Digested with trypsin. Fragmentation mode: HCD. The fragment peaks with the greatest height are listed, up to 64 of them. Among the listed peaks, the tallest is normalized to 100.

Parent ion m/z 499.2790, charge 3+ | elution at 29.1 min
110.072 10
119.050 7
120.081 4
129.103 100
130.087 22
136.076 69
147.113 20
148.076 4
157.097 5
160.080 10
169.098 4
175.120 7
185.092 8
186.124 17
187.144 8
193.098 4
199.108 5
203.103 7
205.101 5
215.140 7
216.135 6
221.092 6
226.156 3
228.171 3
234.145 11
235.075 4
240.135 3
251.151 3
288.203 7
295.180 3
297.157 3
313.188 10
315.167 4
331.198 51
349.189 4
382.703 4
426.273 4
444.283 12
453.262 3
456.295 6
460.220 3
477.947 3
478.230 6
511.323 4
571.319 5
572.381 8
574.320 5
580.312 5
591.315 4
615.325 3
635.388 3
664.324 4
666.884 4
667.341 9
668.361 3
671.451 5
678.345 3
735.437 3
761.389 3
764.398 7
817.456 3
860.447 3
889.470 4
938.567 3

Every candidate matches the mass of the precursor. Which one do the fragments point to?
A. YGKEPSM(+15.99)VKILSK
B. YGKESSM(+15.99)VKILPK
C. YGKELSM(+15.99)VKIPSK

The answer is C.

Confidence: almost certain, 99%
Fragment ions: 129.103 is y(1)-H2O; 130.087 is y(1)-NH3; 136.076 is Y immonium; 147.113 is y(1); 157.097 is y(3)-H2O++; 185.092 is internal-PS; 186.124 is internal-GK; 193.098 is a(2); 216.135 is y(2)-H2O; 221.092 is b(2); 228.171 is internal-VK; 234.145 is y(2); 235.075 is internal-SM(+15.99); 297.157 is internal-GKE-H2O; 313.188 is y(3)-H2O; 315.167 is internal-GKE; 331.198 is y(3); 349.189 is b(3); 426.273 is y(4)-H2O; 444.283 is y(4); 453.262 is y(8)++; 460.220 is b(4)-H2O; 477.947 is p-CH4SO+++; 478.230 is b(4); 572.381 is y(5); 574.320 is y(10)++; 591.315 is b(5); 666.884 is y(12)++; 671.451 is y(6); 678.345 is b(6); 761.389 is b(7)-CH4SO